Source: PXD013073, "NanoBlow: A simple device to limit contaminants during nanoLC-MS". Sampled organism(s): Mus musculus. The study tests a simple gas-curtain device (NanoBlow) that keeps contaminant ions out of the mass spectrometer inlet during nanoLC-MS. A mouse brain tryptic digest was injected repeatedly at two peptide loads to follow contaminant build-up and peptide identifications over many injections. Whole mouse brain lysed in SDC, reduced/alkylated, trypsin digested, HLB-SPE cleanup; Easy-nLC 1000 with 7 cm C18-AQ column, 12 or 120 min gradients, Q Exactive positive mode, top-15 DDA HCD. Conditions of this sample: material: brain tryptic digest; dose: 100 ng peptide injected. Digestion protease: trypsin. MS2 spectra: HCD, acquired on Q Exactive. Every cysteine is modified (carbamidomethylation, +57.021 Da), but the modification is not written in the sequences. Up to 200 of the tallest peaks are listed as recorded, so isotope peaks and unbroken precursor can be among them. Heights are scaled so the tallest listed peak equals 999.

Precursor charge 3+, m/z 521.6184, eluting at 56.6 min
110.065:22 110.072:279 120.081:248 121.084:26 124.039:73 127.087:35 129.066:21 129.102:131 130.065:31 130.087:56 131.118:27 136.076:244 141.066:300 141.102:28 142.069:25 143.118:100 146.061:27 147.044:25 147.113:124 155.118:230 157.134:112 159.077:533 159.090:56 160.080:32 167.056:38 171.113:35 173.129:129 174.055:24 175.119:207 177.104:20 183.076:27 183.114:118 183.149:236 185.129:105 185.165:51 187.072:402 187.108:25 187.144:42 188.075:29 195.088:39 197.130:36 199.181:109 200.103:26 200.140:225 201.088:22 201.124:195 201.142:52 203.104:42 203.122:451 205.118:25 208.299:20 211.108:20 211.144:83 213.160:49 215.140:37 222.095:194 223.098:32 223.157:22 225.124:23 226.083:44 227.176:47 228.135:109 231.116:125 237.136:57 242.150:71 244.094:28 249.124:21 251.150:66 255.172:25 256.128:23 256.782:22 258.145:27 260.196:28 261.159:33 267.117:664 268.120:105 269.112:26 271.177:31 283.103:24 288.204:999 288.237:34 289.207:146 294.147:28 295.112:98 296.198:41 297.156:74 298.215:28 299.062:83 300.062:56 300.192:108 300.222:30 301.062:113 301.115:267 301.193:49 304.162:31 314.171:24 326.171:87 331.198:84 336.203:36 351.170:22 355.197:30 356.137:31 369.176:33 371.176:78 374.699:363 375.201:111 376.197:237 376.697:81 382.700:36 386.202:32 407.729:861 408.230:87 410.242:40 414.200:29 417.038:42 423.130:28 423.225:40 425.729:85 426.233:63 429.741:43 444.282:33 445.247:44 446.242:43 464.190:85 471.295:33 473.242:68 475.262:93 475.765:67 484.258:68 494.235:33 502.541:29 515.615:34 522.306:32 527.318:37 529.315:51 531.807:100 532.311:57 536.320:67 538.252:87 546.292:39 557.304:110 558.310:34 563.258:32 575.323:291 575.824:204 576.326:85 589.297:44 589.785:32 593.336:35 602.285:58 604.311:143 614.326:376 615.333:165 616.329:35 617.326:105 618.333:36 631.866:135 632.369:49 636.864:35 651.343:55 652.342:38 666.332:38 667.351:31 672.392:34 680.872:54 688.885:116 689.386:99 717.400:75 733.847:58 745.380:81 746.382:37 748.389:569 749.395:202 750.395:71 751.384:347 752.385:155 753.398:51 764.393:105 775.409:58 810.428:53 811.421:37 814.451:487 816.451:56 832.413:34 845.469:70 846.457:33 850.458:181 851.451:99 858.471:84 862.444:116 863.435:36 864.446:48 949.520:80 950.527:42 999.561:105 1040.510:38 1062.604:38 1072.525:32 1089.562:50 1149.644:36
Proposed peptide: GENLSLVVHGPGDIR
Certainty: 99%
Could also be: -
Mods: none; Molecular formula: C67H111N21O22; Monoisotopic mass: 1561.8213 Da; Mass error: +7.7 ppm; Bonds covered: 11 of 14; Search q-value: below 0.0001; Measured neutral mass: 1561.833 Da
Peaks accounted for:
175.119,y1+
288.204,y2+
557.304,y5+
751.384,y7+
376.197,y7++
850.458,y8+
425.729,y8++
1062.604,y10+
531.807,y10++
1149.644,y11+
575.323,y11++
631.866,y12++
688.885,y13++
753.398,y14++
187.072,b2+
301.115,b3+
414.200,b4+
949.520,b9+
475.262,b9++
271.177,y2-NH3+
386.202,y3-NH3+
283.103,b3-H2O+
159.077,a2+
515.615,p-H2O+++
300.192,internal SLV
336.203,internal VVH
110.072,imm. H
160.080,a2+ M+1
188.075,b2+ M+1
289.207,y2+ M+1
376.697,y7++ M+1
426.233,y8++ M+1
475.765,b9++ M+1
532.311,y10++ M+1
558.310,y5+ M+1
575.824,y11++ M+1
576.326,y11++ M+2
632.369,y12++ M+1
689.386,y13++ M+1
752.385,y7+ M+1
950.527,b9+ M+1